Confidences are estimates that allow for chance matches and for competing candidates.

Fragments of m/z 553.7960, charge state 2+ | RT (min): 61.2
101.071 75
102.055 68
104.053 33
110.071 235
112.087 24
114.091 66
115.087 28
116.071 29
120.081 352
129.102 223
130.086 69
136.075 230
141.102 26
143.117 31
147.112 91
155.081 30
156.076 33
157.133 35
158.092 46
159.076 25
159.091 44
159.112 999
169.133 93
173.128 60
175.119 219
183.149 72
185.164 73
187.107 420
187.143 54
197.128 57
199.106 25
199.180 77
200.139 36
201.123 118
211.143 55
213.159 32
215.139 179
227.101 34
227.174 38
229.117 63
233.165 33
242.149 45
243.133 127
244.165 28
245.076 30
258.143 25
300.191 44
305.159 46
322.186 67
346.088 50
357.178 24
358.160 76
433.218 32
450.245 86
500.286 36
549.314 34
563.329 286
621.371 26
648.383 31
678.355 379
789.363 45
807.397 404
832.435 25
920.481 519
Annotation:
m/z 175.119: y1
m/z 322.186: y2
m/z 450.245: y3
m/z 563.329: y4
m/z 678.355: y5
m/z 807.397: y6
m/z 920.481: y7
m/z 187.107: b2
m/z 300.191: b3
m/z 158.092: y1-NH3
m/z 305.159: y2-NH3
m/z 433.218: y3-NH3
m/z 159.112: a2
m/z 185.164: int VL-CO
m/z 201.123: int DL-CO
m/z 213.159: int VL
m/z 215.139: int LE-CO
m/z 229.117: int DL
m/z 242.149: int LQ
m/z 243.133: int LE
m/z 245.076: int ED
m/z 357.178: int DLQ
m/z 358.160: int LED
m/z 101.071: Imm-Q
m/z 102.055: Imm-E
m/z 112.087: Imm-R-NH3
m/z 120.081: Imm-F
Putative IDs: {"SVLEDLQFR": "secure"}
PTMs: none
Elemental formula: C49H79N13O16
Calculated mass: 1105.5768 Da
Precursor mass error: +0.6 ppm
Matched intensity: 69%
Residues the ladder does not order: S1-V2

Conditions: Sample: Drosophila melanogaster. Proteolytic enzyme: trypsin. Which instrument and fragmentation? Q Exactive and HCD.